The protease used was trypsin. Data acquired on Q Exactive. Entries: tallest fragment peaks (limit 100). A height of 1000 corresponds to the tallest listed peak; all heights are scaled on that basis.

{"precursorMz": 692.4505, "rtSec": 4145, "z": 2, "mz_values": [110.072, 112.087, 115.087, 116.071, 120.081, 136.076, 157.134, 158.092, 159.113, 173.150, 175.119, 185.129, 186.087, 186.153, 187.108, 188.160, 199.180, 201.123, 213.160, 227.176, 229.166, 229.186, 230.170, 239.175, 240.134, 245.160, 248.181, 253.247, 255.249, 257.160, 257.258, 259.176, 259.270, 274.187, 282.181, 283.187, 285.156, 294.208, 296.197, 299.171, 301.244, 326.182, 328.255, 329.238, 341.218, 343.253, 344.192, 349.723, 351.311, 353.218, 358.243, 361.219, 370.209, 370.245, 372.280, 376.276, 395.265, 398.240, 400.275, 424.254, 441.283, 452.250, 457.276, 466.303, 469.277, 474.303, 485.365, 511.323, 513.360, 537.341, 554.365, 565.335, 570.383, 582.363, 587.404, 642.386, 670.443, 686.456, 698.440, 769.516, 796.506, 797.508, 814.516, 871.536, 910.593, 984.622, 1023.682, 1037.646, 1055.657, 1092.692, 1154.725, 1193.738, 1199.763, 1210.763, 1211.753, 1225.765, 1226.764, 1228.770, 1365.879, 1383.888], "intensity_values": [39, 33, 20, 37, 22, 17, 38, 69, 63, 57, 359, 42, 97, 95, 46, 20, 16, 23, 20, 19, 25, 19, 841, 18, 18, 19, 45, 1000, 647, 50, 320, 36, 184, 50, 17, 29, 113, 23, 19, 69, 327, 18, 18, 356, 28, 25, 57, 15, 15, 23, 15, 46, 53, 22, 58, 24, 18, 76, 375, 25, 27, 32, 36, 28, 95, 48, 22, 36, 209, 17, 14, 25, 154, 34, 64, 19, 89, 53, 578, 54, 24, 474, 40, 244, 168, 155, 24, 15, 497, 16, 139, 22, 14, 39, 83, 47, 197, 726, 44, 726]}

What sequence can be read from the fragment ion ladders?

The neutral mass is 1382.886 Da for the 2+ precursor at m/z 692.4505.

y ladder, starting at 19.018 for water plus a proton, read from the C-terminus:
y1 175.119: +156.101 = R
y2 274.187: +99.068 = V
y3 361.219: +87.032 = S
y4 474.303: +113.084 = L/I
y6 686.456: +212.153 = possibly L/I + V (order not shown)
y7 814.516: +128.060 = Q
y8 871.536: +57.020 = G
y9 984.622: +113.086 = L/I
y10 1055.657: +71.035 = A
Spacing between the final y ion and MH+: 328.24 = V with the terminal +229.16

b series (read from the N-terminus; start 1.007, a proton):
b1 329.238: +328.231 = V with the terminal +229.16
b2 400.275: +71.037 = A
b3 513.360: +113.085 = L/I
b4 570.383: +57.023 = G
b5 698.440: +128.057 = Q
b6 797.508: +99.068 = V
b7 910.593: +113.085 = L/I
b8 1023.682: +113.089 = L/I
What is left from the last b ion to MH+ less water: 342.20 = a gap (residues unknown)

Matched to [TMT6plex]-VAIGQVLLSVR, 1382.881 Da calc. Note that the steps do not separate L from I.

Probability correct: 99%
Assignments:
230.17 → cleaved tag
1383.89 → precursor
698.44 → b5
1055.66 → y10
797.51 → b6
400.28 → b2
175.12 → y1
329.24 → b1
301.24 → a1
871.54 → y8
513.36 → b3
910.59 → b7
984.62 → y9
570.38 → b4
285.16 → internal-GQV
670.44 → a5
398.24 → internal-IGQV
299.17 → internal-IGQ
158.09 → y1-NH3
372.28 → a2
344.19 → y3-NH3
769.52 → a6
686.46 → y6
370.21 → internal-AIGQ
257.16 → y2-NH3
274.19 → y2
474.30 → y4
361.22 → y3
814.52 → y7
457.28 → y4-NH3
112.09 → imm R-NH3
341.22 → internal-QVL
796.51 → y7-H2O
1023.68 → b8
485.37 → a3
1092.69 → b9-H2O
1037.65 → y10-H2O